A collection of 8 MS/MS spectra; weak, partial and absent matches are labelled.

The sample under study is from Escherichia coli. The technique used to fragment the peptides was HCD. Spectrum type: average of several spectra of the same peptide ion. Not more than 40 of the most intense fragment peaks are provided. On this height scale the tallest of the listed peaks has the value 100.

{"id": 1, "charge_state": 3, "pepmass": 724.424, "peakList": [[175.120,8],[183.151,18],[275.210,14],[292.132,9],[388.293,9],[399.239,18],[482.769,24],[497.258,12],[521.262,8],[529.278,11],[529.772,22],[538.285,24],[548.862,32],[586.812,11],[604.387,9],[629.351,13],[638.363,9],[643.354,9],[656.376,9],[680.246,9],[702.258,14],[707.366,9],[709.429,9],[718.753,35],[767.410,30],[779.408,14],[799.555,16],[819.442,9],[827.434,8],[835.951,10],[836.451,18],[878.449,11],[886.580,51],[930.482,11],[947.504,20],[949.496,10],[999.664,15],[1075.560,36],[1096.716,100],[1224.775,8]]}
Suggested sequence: TNLPHDYYVNLVKILLKK
Confidence in the match: 0.60
Other possibilities: none of these - 0.40
Annotated peaks: y2+ (275.210), y3+ (388.293), parent-NH3+++ (718.753), b13++ (779.408), b14-NH3++ (827.434), b14++ (835.951), b14++ isotope (836.451)

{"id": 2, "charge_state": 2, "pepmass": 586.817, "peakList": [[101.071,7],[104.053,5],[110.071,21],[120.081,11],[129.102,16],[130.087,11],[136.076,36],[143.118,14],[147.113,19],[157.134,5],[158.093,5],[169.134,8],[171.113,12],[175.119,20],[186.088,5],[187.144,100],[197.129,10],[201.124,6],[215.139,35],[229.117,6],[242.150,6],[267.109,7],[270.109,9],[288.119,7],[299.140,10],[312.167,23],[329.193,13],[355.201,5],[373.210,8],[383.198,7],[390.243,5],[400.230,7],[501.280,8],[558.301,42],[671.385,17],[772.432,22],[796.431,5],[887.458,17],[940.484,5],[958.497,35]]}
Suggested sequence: TLADTLGTAPGR
Confidence in the match: 0.99
Modifications: none
Molecular formula: C49H85N15O18
Calculated monoisotopic mass: 1171.6197 Da
Bond coverage: 9 of 11
Annotated peaks: int. LG-CO (143.118), y1-NH3+ (158.093), int. LG (171.113), y1+ (175.119), a2+ (187.144), b2-H2O+ (197.129), b2+ (215.139), int. ADT-H2O (270.109), int. ADT (288.119), y3-NH3+ (312.167), y3+ (329.193), int. TLGT (373.210), y4+ (400.230), y5+ (501.280), y6+ (558.301), y7+ (671.385), y8+ (772.432), y9+ (887.458), y10-H2O+ (940.484), y10+ (958.497)

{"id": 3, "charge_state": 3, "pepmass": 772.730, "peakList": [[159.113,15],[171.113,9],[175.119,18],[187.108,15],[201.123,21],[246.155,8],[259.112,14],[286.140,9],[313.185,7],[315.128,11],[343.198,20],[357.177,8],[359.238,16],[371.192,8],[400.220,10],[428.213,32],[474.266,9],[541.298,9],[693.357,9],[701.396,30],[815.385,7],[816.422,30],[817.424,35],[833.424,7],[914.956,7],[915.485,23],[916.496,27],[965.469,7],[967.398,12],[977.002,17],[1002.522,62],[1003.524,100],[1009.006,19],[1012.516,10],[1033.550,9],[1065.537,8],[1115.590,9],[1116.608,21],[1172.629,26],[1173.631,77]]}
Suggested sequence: SVISTYVDAIVM[Oxidation]RHPQEGAAR
Confidence in the match: 0.90
Modifications: oxidation on M12
Molecular formula: C99H162N30O32S
Calculated monoisotopic mass: 2315.1692 Da
Bond coverage: 6 of 20
Annotated peaks: a2+ (159.113), y1+ (175.119), b2+ (187.108), y2+ (246.155), int. VDA (286.140), int. QEG (315.128), y15++ (833.424), y16++ (914.956), y18-CH4SO++ (977.002), y18++ (1009.006), y19-CH4SO++ (1033.550), y19++ (1065.537)

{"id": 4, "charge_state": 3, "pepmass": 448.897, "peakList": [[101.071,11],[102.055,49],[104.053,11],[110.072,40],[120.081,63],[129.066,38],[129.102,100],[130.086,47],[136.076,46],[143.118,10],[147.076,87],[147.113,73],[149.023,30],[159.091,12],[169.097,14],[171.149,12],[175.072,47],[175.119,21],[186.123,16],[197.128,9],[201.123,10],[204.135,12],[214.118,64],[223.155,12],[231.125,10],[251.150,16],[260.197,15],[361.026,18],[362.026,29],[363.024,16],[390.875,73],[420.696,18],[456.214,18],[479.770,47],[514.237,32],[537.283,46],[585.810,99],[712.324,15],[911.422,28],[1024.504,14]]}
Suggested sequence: SSPDDRLDQALK
Confidence in the match: 0.90
Modifications: none
Molecular formula: C55H93N17O22
Calculated monoisotopic mass: 1343.6681 Da
Bond coverage: 5 of 11
Annotated peaks: immonium Q (101.071), y1-H2O+ (129.102), y1-NH3+ (130.086), a2+ (147.076), y1+ (147.113), b2+ (175.072), y2+ (260.197), y10+++ (390.875), y8++ (479.770), y9++ (537.283), y10++ (585.810), int. PDDRLD (712.324)

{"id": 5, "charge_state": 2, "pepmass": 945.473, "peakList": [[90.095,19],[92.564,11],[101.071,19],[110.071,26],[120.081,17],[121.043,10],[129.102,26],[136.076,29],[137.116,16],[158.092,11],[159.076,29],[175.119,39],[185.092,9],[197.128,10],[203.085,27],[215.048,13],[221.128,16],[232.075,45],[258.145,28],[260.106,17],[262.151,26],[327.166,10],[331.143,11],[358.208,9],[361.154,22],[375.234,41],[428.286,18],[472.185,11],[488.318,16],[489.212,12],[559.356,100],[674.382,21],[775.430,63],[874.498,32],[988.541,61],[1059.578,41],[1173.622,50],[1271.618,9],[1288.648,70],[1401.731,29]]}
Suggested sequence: TGVCQLDNANVTDAILSR
Confidence in the match: 0.99
Modifications: none
Molecular formula: C77H132N24O29S
Calculated monoisotopic mass: 1888.9313 Da
Bond coverage: 16 of 17
Annotated peaks: immonium Q (101.071), y1-NH3+ (158.092), b2+ (159.076), y1+ (175.119), int. VC (203.085), int. CQ (232.075), b3+ (258.145), int. GVC (260.106), y2+ (262.151), int. VCQ (331.143), y3-NH3+ (358.208), b4+ (361.154), y3+ (375.234), b5-NH3+ (472.185), y4+ (488.318), b5+ (489.212), y5+ (559.356), y6+ (674.382), y7+ (775.430), y8+ (874.498), y9+ (988.541), y10+ (1059.578), y11+ (1173.622), y12-NH3+ (1271.618), y12+ (1288.648), y13+ (1401.731)

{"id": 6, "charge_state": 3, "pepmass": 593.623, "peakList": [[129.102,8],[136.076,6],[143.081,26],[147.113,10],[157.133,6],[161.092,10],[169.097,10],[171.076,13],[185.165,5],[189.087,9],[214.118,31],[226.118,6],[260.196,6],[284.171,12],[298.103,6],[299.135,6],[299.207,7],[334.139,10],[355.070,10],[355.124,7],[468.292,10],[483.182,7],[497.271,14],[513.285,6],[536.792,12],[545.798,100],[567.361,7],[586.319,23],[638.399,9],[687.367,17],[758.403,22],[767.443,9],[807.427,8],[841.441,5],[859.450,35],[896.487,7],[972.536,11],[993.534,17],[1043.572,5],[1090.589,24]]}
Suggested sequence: STQGEGEPPEEAVALHK
Confidence in the match: 0.99
Modifications: none
Molecular formula: C75H119N21O29
Calculated monoisotopic mass: 1777.8483 Da
Bond coverage: 10 of 16
Annotated peaks: y1-H2O+ (129.102), y1+ (147.113), a2+ (161.092), b2-H2O+ (171.076), b2+ (189.087), y2+ (284.171), b3-H2O+ (299.135), y4+ (468.292), y9++ (497.271), y10-H2O++ (536.792), y10++ (545.798), y5+ (567.361), y6+ (638.399), y7+ (767.443), y8+ (896.487), y9+ (993.534), y10+ (1090.589)

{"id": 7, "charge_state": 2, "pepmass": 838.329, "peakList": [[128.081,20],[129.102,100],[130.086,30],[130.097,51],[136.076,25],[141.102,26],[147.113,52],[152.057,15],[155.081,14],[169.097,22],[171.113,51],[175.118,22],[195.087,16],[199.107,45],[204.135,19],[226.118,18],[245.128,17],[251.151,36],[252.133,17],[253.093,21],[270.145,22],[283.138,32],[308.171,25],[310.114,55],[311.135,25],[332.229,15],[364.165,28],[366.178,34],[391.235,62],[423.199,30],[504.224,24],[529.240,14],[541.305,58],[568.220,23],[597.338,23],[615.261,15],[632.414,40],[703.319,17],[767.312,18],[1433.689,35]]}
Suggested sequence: TPAGN[Deamidated]GC[Carbamidomethyl]SYAQGM[Oxidation]C[Carbamidomethyl]GK
Confidence in the match: 0.90
Modifications: deamidation on N5, carbamidomethylation on C7, oxidation on M13 and carbamidomethylation on C14
Molecular formula: C65H102N20O26S3
Calculated monoisotopic mass: 1674.6436 Da
Bond coverage: 7 of 15
Annotated peaks: y1-H2O+ (129.102), y1-NH3+ (130.086), immonium Y (136.076), y1+ (147.113), a2+ (171.113), b2+ (199.107), y2+ (204.135), int. PAG (226.118), b3-H2O+ (252.133), b3+ (270.145), y3+ (364.165), y5-CH4SO+ (504.224), y5+ (568.220), y7-CH4SO+ (703.319), y7+ (767.312)

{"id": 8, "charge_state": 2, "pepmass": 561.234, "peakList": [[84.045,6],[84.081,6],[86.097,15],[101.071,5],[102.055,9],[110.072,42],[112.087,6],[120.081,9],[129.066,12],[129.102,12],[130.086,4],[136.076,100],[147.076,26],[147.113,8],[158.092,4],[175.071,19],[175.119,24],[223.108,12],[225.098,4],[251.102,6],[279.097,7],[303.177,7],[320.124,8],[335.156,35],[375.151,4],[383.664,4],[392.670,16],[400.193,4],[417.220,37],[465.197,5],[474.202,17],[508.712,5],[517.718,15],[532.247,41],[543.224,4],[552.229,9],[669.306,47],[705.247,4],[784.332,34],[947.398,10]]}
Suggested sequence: SSYDHDNQR
Confidence in the match: 0.99
Modifications: none
Molecular formula: C44H64N16O19
Calculated monoisotopic mass: 1120.4534 Da
Bond coverage: 8 of 8
Annotated peaks: immonium Q-NH3 (84.045), immonium Q (101.071), immonium H (110.072), immonium R-NH3 (112.087), immonium Y (136.076), a2+ (147.076), y1-NH3+ (158.092), b2+ (175.071), y1+ (175.119), int. SY-CO (223.108), int. SY (251.102), int. YD (279.097), y2+ (303.177), b3-H2O+ (320.124), y5++ (335.156), y6-H2O++ (383.664), y6++ (392.670), y3-NH3+ (400.193), y3+ (417.220), y7-H2O++ (465.197), y7++ (474.202), y8-H2O++ (508.712), y8++ (517.718), y4+ (532.247), parent-H2O++ (552.229), y5+ (669.306), b6+ (705.247), y6+ (784.332), y7+ (947.398)